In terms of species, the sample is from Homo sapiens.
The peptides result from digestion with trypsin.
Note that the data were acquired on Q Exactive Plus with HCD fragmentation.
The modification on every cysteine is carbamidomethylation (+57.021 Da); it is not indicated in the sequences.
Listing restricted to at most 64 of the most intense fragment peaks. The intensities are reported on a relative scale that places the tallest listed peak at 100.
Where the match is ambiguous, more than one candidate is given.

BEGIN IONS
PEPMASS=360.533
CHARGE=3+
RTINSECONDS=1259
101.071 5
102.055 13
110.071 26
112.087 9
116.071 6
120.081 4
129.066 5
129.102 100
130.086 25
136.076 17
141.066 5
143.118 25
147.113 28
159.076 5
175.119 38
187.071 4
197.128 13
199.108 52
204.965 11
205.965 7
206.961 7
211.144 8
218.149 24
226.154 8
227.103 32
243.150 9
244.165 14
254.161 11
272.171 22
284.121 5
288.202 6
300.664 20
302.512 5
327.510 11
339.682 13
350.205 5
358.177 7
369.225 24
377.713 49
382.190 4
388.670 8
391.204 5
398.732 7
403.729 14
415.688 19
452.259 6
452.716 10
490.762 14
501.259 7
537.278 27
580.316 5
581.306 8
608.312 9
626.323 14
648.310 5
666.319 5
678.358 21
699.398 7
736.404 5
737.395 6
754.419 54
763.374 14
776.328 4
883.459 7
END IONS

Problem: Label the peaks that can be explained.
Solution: imm. E at 102.055; imm. R-NH3 at 112.087; y1-H2O at 129.102; y1-NH3 at 130.086; y1 at 147.113; b2 at 197.128; y2 at 218.149; PGE internal at 284.121; y9 3+ at 327.510; y7 2+ at 377.713; y9 2+ at 490.762; PRPGE internal at 537.278; PRPGEA internal at 608.312; y7-H2O at 736.404; y7-NH3 at 737.395; y7 at 754.419; y8 at 883.459

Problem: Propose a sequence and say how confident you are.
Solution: VPEPRPGEAK
Confidence: 99%